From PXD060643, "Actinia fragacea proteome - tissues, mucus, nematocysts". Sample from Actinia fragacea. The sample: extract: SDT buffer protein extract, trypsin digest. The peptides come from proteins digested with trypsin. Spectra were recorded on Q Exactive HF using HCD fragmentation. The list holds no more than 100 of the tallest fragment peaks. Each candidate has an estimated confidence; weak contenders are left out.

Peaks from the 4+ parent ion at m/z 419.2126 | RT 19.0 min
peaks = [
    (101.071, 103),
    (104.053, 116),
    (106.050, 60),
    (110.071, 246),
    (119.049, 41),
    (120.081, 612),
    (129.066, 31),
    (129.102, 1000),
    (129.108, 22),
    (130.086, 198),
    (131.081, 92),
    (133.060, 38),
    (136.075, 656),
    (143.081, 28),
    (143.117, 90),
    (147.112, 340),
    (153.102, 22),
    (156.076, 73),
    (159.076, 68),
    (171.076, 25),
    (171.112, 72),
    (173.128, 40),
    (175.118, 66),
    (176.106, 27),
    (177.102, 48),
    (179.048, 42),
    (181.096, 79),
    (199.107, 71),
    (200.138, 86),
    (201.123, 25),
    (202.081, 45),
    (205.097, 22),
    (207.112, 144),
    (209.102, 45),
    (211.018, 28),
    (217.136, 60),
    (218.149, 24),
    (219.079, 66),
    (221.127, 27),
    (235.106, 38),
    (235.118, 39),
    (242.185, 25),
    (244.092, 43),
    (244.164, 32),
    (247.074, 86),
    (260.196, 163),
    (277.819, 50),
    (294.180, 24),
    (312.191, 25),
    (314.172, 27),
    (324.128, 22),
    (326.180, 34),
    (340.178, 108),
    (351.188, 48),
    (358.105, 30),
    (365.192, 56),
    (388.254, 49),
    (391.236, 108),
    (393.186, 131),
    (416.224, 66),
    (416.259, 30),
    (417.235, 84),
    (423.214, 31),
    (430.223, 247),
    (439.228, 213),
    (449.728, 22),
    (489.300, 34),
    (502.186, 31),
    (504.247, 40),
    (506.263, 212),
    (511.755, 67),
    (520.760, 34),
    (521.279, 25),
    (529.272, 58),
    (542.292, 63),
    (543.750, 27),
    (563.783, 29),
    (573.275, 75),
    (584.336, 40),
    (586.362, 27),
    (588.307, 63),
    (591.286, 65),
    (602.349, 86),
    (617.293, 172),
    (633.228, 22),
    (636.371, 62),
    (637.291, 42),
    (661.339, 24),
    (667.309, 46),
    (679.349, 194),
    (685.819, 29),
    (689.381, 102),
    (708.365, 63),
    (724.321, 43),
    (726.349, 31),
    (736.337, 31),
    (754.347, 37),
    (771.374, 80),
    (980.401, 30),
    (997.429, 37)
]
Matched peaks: y(1) (147.112) | y(2) (260.196) | y(3) (391.236) | y(4) (506.263) | b(2) (159.076) | b(6) (542.292) | b(7) (679.349) | b(7)++ (340.178) | b(9)++ (439.228) | b(10)++ (520.760) | y(1)-H2O (129.102) | y(1)-NH3 (130.086) | y(2)-H2O (242.185) | y(5)-NH3 (617.293) | y(11)-NH3++ (637.291) | y(12)-NH3++ (685.819) | b(7)-H2O (661.339) | b(9)-H2O++ (430.223) | b(10)-H2O++ (511.755) | a(2) (131.081) | int(PSAH) (393.186) | int(PSAHPT) (591.286) | Imm-Q (101.071) | Imm-M (104.053) | Imm-H (110.071) | Imm-Y (136.075)
Peptide: SAKPSAHPTYQDMIK
Conf.: very high, 99%
Modifications: none
Chemical formula: C73H116N20O23S
Backbone bonds with an ion: 9 of 14
Neutral mass: 1672.821 Da
Order not fixed by the main ion series: S1-A2, K3-A6, P8-T9